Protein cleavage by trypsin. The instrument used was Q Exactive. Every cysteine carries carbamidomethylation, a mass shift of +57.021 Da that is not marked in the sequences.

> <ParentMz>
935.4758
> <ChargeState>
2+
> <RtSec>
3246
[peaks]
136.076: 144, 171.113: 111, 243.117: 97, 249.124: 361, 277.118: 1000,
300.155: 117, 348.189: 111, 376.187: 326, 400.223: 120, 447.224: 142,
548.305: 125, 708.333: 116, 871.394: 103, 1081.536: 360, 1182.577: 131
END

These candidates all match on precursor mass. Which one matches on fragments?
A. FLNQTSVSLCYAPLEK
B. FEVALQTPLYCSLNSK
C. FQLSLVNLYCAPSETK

Option B.

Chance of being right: 99%
Peak annotations:
277.118	b2
249.124	a2
1081.536	y9
376.187	b3
136.076	immonium Y
447.224	b4
1182.577	y10
548.305	y5
300.155	internal-EVA
708.333	y6
348.189	y3
171.113	internal-VA
871.394	y7